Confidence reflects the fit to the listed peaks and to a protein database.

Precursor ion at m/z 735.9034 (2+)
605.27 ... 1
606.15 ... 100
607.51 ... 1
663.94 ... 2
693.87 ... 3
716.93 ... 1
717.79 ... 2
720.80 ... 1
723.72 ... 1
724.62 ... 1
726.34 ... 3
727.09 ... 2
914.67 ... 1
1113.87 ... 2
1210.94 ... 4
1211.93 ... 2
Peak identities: {"y10++": 606.15, "prec-H2O++": 727.09}
Candidate sequences:
1) IFPPTYTSYLLR (60%)
2) none of these (40%)

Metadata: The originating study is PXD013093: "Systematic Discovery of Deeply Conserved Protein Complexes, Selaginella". Species: Selaginella moellendorffii. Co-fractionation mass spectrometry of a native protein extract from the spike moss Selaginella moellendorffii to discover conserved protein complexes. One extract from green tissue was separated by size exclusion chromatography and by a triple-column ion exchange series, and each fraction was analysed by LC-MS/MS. Conditions of this sample: run type: fraction series; material: green tissue; extract: native protein extract, size exclusion chromatography; fraction: SEC fraction 23. Digested with trypsin. Instrument | Orbitrap Fusion Lumos. Expect fragment mass errors of up to 0.5 m/z.